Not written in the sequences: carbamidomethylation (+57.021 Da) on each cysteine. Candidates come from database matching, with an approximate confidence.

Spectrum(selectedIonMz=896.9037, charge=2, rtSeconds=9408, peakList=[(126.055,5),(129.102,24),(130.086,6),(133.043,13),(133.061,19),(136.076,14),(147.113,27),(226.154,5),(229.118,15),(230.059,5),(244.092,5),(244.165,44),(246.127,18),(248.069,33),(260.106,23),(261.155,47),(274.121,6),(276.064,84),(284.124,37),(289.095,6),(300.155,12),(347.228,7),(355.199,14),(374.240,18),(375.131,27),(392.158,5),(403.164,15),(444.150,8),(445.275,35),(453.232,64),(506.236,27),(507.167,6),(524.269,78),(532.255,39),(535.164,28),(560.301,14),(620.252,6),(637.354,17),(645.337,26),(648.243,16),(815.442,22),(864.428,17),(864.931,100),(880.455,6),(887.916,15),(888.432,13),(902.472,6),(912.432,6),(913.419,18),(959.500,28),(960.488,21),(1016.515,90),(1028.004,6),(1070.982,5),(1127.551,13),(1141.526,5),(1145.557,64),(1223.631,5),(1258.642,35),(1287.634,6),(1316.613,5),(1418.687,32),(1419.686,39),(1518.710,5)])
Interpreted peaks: y(1) = 147.113; y(2) = 244.165; y(4) = 532.255; y(5) = 645.337; y(7) = 815.442; y(8) = 902.472; y(9) = 959.500; y(10) = 1016.515; y(11) = 1145.557; y(12) = 1258.642; y(13) = 1418.687; b(2) = 276.064; b(3) = 375.131; b(4) = 535.164; b(5) = 648.243; y(1)-H2O = 129.102; y(1)-NH3 = 130.086; y(2)-H2O = 226.154; y(3)-NH3 = 355.199; y(11)-H2O = 1127.551; a(2) = 248.069; a(4) = 507.167; a(5) = 620.252; int. EGG = 244.092; int. CL-CO = 246.127; int. CV = 260.106; int. CL = 274.121; int. CQ = 289.095; int. LEG = 300.155; int. CLE = 403.164; Imm-C(cam) = 133.043; y(13) M+1 = 1419.686
Possible identities:
  N[+0.9840]CVCLEGGSGIICQPK, near certain
Molecular formula: C72H121N21O26S3
Monoisotopic mass: 1791.7954 Da
Matched intensity: 56%
Bonds covered: 12 of 15
Organism: Homo sapiens
Measured neutral mass: 1791.793 Da
Order taken from the database: N1-C2, G10-I11, C13-Q14

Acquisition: Sample origin: Homo sapiens. Sample details: fraction: 02. Proteins were digested with trypsin. Fragmented by HCD.